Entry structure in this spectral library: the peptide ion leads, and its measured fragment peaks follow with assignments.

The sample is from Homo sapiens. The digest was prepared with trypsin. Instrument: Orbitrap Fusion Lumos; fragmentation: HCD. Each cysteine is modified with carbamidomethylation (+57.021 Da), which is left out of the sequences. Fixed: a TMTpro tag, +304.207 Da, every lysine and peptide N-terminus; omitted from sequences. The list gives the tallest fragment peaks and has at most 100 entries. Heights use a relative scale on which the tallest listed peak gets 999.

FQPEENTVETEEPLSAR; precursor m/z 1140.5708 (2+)
175.118 26 y1
178.400 31
178.403 105
178.410 999
199.789 12
217.643 11
230.170 25
278.435 11
305.214 27 tag ion
324.148 10
424.287 39 a1
451.319 11
452.260 11
452.282 123 b1
526.295 14 y5-NH3
543.323 77 y5
552.345 30 a2
575.790 11
579.337 15
580.340 167 b2
672.365 42 y6
806.437 18 b4
902.393 11
902.456 43 y8
904.380 11
929.206 10
929.267 14
935.479 20 b5
1031.498 36 y9
1054.564 11
1076.515 18
1108.516 17
1130.566 22 y10
1131.562 27 p-H2O++
1231.616 19 y11
1249.632 10 b8
1298.561 10
1345.653 44 y12
1379.668 11
1474.696 27 y13
1585.685 17
1608.749 11
1700.791 161 y15
1737.794 14 b12
1785.817 10
1810.858 11
1811.831 47 y16-NH3
1821.226 32
1828.846 25 y16
1884.020 13
1886.254 32
Estimated confidence: very high, 99%

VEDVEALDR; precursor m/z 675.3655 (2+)
112.087 16 R-NH3 immonium
116.071 24
157.133 15
158.056 16
158.092 51 y1-NH3
173.150 14
175.119 838 y1
178.408 427
229.118 27
230.170 107
232.177 23
233.180 42
248.194 11
255.109 13
273.119 124 y2-NH3
290.146 44 y2
300.155 25 int(VEA)
305.214 79 tag ion
344.145 27 int(EDV)
374.214 33
376.288 77 a1
386.203 59 y3-NH3
403.230 33 y3
404.283 187 b1
415.182 13 int(DVEA)
433.309 11
434.257 87
438.736 38
457.240 37 y4-NH3
473.188 16 int(EDVE)
474.267 393 y4
526.214 11
533.326 83 b2
534.322 50
544.225 23
545.819 13
548.374 34
562.316 382
586.283 13 y5-NH3
603.309 50 y5
642.407 44
643.404 97
647.405 113
648.352 484 b3
654.356 14
666.360 69 p-H2O++
702.378 788 y6
712.361 14
719.427 16 a4
747.421 210 b4
799.396 14 y7-H2O
800.378 24 y7-NH3
817.404 187 y7
848.468 24 a5
876.462 349 b5
919.508 14 a6
928.436 22 y8-H2O
929.490 11 b6-H2O
946.446 209 y8
947.500 262 b6
1013.472 15
1014.476 19
1015.473 45
1018.484 20
1019.488 25
1020.492 35
1032.590 11 a7
1037.515 11
1045.514 81
1060.582 65 b7
1099.524 15
1102.536 47
1116.550 13
1117.547 78
1120.558 152
1124.661 21
1127.677 16
1128.554 11
1128.680 20
1129.681 26
1170.565 50
1171.559 160
1174.570 82
1175.604 290 b8
1176.583 125
1177.578 164
1187.587 275
1188.584 929
1188.670 15
1189.583 999
1192.594 640
1193.598 731
1194.601 992
1194.681 13
1215.581 13
1216.579 56
1218.583 57
1220.590 53
1221.594 68
1223.599 57
Estimated confidence: very high, 99%

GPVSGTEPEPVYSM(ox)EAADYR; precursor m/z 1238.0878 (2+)
136.076 14 Y immonium
149.457 17
149.467 19
149.472 16
149.477 17
149.482 22
149.486 18
149.491 30
149.497 22
149.501 31
149.506 26
149.511 33
149.516 54
149.521 56
149.526 102
149.531 78
149.536 137
149.542 260
149.547 200
149.552 80
149.557 105
149.563 77
149.568 54
149.573 49
149.577 23
149.582 36
149.587 24
149.592 29
149.597 25
149.602 18
149.607 23
149.617 21
149.627 15
149.651 14
169.133 15
175.119 59 y1
178.396 19
178.409 183
230.170 55
233.180 21
305.214 42 tag ion
321.155 26 y2-NH3
334.241 16 a1
338.182 595 y2
362.236 175 b1
453.209 25 y3
524.245 16 y4
530.362 111 a3
558.357 173 b3
595.283 65 y5
617.395 22 a4
645.389 97 b4
702.410 39 b5
702.448 24
724.325 25 y6
775.464 19 a6
781.347 26
803.458 78 b6
807.362 16 y7-CH4SO
894.395 37 y8-CH4SO
904.506 46 a7
914.490 33 b7-H2O
932.501 285 b7
958.392 19 y8
1038.474 25
1057.457 37 y9-CH4SO
1122.458 15
1130.601 21 a9
1158.595 128 b9
1163.570 64
1186.638 15
1197.585 84
1206.087 129 p-CH4SO++
1206.589 999
1229.583 56 p-NH3++
1253.578 121 y11-CH4SO
1254.582 144 y11-CH4SO isotope
1291.615 14
1317.575 46 y11
1318.580 65 y11 isotope
1326.723 26 a11
1354.717 41 b11
1355.720 51 b11 isotope
1479.674 161 y13-CH4SO
1480.677 246 y13-CH4SO isotope
1517.781 19 b12
1518.782 30 b12 isotope
1543.672 59 y13
1544.675 104 y13 isotope
1608.716 16 y14-CH4SO
1609.718 40
1673.718 18
1710.767 26
1766.784 29 y16-CH4SO
1767.785 61 y16-CH4SO isotope
1831.783 26
1853.817 44 y17-CH4SO
1854.819 82 y17-CH4SO isotope
1917.849 16
1918.830 32
Estimated confidence: very high, 99%